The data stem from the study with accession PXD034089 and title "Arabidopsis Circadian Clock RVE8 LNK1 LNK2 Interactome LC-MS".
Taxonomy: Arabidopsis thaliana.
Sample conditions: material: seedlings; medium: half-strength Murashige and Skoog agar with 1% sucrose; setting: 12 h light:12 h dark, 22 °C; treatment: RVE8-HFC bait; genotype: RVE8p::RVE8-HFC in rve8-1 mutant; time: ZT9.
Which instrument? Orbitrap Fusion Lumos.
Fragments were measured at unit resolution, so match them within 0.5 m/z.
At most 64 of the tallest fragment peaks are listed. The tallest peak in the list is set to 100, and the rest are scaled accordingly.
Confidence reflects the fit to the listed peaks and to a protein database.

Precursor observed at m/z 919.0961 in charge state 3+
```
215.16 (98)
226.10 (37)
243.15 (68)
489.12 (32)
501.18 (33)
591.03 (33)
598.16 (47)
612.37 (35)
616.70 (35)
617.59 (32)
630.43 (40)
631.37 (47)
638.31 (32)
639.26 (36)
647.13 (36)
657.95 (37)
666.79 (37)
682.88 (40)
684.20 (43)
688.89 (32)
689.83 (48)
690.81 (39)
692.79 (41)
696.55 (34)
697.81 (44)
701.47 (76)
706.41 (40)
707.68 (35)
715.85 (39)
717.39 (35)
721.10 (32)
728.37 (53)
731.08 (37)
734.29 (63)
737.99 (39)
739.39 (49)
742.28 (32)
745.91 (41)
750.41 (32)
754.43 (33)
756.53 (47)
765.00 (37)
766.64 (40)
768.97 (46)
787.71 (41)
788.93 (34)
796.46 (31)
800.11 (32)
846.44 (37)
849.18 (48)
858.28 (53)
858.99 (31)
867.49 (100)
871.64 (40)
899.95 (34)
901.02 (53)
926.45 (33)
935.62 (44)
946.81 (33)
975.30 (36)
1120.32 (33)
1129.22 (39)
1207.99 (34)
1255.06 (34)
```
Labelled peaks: 215.16 -> a2 | 243.15 -> b2 | 489.12 -> y4 | 697.81 -> b14(2+) | 717.39 -> y6 or b8 | 745.91 -> y12(2+) | 846.44 -> y7 | 858.28 -> y14(2+) | 975.30 -> y8
Candidate sequences:
#1 LETGGTSAAAT(+79.97)PKEEKEEEEVVSQR - 98%
Modified residues: phosphorylation on T11
Formula: C110H184N31O49P
Monoisotopic mass: 2754.2597 Da
Cleavages seen: 7 of 24
Order not fixed by the main ion series: L1-E2, T3-T11, P12-K13, E15-E17, E19-V21, V22-R25